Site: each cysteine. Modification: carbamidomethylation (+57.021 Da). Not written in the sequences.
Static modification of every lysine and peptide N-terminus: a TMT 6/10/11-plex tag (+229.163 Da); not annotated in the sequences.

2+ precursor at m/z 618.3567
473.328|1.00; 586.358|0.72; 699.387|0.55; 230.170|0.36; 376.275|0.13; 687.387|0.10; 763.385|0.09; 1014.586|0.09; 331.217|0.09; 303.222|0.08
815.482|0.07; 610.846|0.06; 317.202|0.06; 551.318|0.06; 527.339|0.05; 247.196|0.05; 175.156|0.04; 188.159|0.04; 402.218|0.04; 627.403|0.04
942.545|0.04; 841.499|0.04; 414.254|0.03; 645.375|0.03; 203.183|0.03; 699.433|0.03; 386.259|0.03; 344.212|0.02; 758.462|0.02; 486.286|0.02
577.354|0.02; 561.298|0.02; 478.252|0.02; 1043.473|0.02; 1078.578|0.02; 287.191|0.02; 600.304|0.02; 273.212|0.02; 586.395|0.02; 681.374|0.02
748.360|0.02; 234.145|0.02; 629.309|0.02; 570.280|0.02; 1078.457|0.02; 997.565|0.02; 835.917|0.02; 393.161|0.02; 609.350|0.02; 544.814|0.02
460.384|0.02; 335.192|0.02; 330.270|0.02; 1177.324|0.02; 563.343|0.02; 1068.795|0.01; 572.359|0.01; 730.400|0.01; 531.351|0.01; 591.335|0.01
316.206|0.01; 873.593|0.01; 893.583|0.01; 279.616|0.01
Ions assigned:
m/z 230.170: tag ion
m/z 303.222: a1
m/z 331.217: b1
m/z 376.275: y1
m/z 414.254: b2-CH4SO
m/z 473.328: y2
m/z 478.252: b2
m/z 527.339: b3-CH4SO
m/z 563.343: a3
m/z 586.358: p-CH4SO++
m/z 591.335: b3
m/z 609.350: p-H2O++
m/z 645.375: y4
m/z 699.387: b5-CH4SO
m/z 758.462: y5
m/z 763.385: b5
m/z 841.499: y6-CH4SO
Potential peptides:
  TM[+15.9949]LGDPK | high
PTMs: oxidation on M2; Elemental formula: C48[13C]8H96N10[15N]2O16S; Matched intensity: 71%

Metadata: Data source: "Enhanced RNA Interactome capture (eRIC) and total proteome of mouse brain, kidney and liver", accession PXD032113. The sample material stems from Mus musculus. Experimental condition: strain: C57BL/6J; genotype: wild type. The sample was digested using trypsin. Data acquired on Orbitrap Fusion Lumos.